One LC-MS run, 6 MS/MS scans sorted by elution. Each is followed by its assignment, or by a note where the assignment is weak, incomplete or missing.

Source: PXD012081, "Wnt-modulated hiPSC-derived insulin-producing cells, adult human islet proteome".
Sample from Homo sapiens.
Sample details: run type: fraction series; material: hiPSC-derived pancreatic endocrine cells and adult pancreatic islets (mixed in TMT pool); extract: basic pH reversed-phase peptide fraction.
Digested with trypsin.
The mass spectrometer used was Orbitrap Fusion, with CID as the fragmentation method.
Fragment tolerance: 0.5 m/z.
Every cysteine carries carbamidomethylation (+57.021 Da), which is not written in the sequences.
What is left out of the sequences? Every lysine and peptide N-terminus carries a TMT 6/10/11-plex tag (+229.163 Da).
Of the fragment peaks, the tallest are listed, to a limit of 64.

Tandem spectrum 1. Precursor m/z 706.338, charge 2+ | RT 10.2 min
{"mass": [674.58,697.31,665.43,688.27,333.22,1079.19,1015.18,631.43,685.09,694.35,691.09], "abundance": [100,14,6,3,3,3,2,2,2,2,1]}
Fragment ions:
mz,ion
333.22,y3 +ASR
697.31,precursor-H2O++
Best hit: GM(+15.99)ENSISDASR, probability 60%; or something else, probability 40%
Observed mass: 1410.661 Da

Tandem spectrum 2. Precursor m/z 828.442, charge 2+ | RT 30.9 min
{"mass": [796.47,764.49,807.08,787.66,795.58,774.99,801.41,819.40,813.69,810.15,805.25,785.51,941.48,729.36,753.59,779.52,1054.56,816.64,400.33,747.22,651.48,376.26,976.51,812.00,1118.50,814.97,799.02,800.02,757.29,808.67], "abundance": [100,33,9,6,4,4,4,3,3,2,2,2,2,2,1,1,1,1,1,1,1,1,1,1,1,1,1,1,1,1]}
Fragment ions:
mz,ion
819.40,precursor-H2O++
Best hit: AVSEIM(+15.99)EM(+15.99)QK, probability 90%
Modifications: oxidation on M6 and oxidation on M8; Calculated monoisotopic mass: 1654.8676 Da; Observed mass: 1654.869 Da; Stretches of unproven order: A1-K10

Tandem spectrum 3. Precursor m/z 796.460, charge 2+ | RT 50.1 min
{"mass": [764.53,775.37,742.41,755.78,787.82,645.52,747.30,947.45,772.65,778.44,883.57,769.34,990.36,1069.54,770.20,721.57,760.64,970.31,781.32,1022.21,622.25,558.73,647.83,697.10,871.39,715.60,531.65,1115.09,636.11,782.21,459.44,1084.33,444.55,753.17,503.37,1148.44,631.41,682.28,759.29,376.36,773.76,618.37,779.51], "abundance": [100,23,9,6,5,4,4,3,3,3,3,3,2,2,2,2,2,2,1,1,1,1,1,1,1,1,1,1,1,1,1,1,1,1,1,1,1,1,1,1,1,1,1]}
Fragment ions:
mz,ion
947.45,y6
645.52,b4
742.41,b5 +P
1069.54,b8 +EVV
Best hit: TISNPEVVM(+15.99)K, probability 90%
Modifications: oxidation on M9; Calculated monoisotopic mass: 1590.9057 Da; Observed mass: 1590.905 Da; Stretches of unproven order: T1-N4, E6-V8, M9-K10

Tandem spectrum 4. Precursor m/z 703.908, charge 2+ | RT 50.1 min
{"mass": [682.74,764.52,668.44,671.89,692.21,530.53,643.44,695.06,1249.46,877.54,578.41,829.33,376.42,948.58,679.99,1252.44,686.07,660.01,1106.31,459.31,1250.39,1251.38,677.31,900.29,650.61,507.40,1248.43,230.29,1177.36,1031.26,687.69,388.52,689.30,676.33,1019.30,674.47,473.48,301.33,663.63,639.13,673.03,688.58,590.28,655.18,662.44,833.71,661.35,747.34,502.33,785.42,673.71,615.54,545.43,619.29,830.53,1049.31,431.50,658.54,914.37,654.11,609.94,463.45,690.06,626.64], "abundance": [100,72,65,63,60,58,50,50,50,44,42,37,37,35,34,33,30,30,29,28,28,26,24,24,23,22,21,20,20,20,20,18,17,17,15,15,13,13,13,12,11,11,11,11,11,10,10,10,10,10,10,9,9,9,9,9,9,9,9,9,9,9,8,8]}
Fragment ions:
mz,ion
376.42,y1 +K
507.40,y2 +M
578.41,y3 +A
764.52,y5 +GE
877.54,y6 +L
948.58,y7 +A
301.33,b1 +A
388.52,b2 +S
459.31,b3 +A
530.53,b4 +A
643.44,b5 +L
829.33,b7 +GE
747.34,y5-NH3
431.50,a3
502.33,a4
695.06,precursor-H2O++
830.53,b7 M+1
Best hit: ASAALGEAMK, probability 99%
Modifications: only the fixed ones; Calculated monoisotopic mass: 1405.8005 Da; Observed mass: 1405.801 Da; Stretches of unproven order: G6-E7

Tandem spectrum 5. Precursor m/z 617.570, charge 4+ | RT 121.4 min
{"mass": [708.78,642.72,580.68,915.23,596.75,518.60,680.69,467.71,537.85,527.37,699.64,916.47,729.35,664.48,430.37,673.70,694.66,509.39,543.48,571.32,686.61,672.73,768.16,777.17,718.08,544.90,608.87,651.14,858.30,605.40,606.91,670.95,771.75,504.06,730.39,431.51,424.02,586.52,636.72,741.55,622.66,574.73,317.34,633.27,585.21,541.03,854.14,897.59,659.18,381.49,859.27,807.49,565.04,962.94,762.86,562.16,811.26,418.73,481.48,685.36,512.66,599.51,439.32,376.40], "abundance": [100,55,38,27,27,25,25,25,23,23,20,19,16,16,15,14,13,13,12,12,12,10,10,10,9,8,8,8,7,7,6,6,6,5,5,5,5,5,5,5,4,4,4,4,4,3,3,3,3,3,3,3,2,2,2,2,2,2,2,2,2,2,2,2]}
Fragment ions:
mz,ion
317.34,y3 +AAR
430.37,y4 +L
543.48,y5 +L
729.35,y7 +DA
694.66,y13++
854.14,y16++ +GDF
605.40,b3 +LFD
708.78,b10++
777.17,b11++ +H
580.68,b13+++ +GE
962.94,b15++ +DA
642.72,b15+++
718.08,b17+++ +LL
518.60,b11+++ or y10-NH3++
768.16,y14++ or b11-H2O++
431.51,y4 M+1
730.39,y7 M+1
Best hit: LFDRGDFYTAHGEDALLAAR, probability 99%
Modifications: only the fixed ones; Calculated monoisotopic mass: 2466.2495 Da; Observed mass: 2466.251 Da; Stretches of unproven order: L1-D3, G5-F7, Y8-A10, G12-E13, D14-A15, A18-R20

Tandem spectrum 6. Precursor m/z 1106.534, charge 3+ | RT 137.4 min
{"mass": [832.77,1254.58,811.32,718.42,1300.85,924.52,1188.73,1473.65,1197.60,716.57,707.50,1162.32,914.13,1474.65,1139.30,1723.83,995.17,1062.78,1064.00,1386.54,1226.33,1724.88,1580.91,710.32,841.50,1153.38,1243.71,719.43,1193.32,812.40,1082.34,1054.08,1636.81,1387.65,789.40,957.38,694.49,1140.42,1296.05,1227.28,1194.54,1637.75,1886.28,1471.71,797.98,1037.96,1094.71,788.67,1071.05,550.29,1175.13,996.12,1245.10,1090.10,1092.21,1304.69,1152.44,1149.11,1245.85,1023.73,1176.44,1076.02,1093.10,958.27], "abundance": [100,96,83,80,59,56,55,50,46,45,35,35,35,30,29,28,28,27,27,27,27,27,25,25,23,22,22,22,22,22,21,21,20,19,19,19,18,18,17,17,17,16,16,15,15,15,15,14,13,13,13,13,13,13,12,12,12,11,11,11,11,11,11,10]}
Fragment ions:
mz,ion
550.29,y3 +SSK
710.32,y4 +C
811.32,y5 +T
924.52,y6 +I
1082.34,y8 +SA
1139.30,y9 +G
1226.33,y10 +S
1386.54,y11 +C
1473.65,y12 +S
1636.81,y13 +Y
1723.83,y14 +S
1062.78,y17++ +HTY
1243.71,y20++ +PYT
1300.85,y21++ +N
718.42,b4
716.57,b10++
797.98,b11++ +Y
841.50,b12++ +S
1090.10,b16++
1162.32,b18++ +GS
1197.60,b19++ +A
1254.58,b20++ +I
1304.69,b21++ +T
1054.08,y17-H2O++
914.13,b13-H2O++
957.38,b14-H2O++
1188.73,b19-H2O++
1245.10,b20-H2O++
719.43,b4 M+1
812.40,y5 M+1
1140.42,y9 M+1
1227.28,y10 M+1
1387.65,y11 M+1
1474.65,y12 M+1
1637.75,y13 M+1
1724.88,y14 M+1
Best hit: FLLDNPYTHTYSYSCSGSAITCSSK, probability 99%
Modifications: only the fixed ones; Calculated monoisotopic mass: 3316.5786 Da; Observed mass: 3316.580 Da; Stretches of unproven order: F1-D4, P6-T8, H9-T10, S23-K25